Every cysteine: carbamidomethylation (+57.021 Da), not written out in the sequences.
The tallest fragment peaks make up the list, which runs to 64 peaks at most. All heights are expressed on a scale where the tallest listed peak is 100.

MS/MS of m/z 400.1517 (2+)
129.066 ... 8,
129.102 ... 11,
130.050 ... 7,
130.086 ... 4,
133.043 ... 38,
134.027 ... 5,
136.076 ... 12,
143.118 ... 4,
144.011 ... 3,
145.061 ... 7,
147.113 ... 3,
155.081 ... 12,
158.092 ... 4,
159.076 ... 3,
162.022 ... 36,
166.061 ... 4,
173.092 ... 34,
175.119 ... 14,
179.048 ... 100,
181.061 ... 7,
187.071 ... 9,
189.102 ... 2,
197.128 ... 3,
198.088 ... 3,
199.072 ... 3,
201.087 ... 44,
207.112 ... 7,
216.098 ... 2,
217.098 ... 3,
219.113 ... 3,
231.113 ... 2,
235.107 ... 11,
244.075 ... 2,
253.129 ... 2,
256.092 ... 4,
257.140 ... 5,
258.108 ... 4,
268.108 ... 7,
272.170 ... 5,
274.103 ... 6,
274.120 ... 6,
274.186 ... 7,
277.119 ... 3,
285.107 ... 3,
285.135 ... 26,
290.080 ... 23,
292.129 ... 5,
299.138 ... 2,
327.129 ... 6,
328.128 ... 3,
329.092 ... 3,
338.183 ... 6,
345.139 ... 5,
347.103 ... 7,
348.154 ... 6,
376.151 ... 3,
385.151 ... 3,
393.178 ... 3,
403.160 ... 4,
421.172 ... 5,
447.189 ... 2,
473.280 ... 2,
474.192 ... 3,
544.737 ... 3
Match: AEFSGEC (about even, 55%)
Observed mass: 798.289 Da
Marked peaks: 133.043 imm C(cam), 173.092 a2, 179.048 y1, 201.087 b2, 256.092 int SGE-H2O, 274.103 int SGE, 274.120 int FSG-H2O, 290.080 y2-H2O, 292.129 int FSG, 347.103 y3-H2O, 348.154 b3, 421.172 int EFSG, 474.192 b5-H2O

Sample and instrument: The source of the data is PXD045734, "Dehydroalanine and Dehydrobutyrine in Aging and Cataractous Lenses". Sample origin: Homo sapiens. Enzymatic digestion was performed using trypsin. The instrument was Q Exactive, and the fragmentation method was HCD.